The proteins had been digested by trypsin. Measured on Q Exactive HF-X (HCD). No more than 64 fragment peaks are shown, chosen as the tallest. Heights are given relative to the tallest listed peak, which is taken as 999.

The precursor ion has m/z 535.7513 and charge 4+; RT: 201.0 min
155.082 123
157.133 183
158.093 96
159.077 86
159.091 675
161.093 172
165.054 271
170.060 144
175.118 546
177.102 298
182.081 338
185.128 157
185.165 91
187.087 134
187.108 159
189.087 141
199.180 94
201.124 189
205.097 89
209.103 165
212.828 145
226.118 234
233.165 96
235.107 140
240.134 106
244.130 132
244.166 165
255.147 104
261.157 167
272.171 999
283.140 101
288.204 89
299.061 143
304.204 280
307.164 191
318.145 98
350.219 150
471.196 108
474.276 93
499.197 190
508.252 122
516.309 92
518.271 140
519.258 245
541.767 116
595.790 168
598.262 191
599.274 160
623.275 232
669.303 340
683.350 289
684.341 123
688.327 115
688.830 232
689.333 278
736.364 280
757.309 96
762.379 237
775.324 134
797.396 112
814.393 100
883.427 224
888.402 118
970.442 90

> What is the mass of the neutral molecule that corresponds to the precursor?
2138.976 Da, from (m/z − 1.00728) × 4.

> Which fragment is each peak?
y1 = 175.118; y3 = 499.197; y4 = 598.262; y5 = 669.303; y6 = 797.396; y9^2 = 541.767; y10^2 = 599.274; b3 = 350.219; b6 = 683.350; b7 = 814.393; y1-NH3 = 158.093; a2 = 185.165

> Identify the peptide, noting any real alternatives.
1. IVHAFDMEDLGDKAVYC[Carboxymethyl]R	high

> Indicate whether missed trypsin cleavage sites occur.
Cleavage was missed after K13, for a total of 1.

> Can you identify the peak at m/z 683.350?
m/z 683.350 is b6: the first 6 residues (IVHAFD), charge 1+.

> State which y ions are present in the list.
y1, y3, y4, y5, y6, y9 and y10.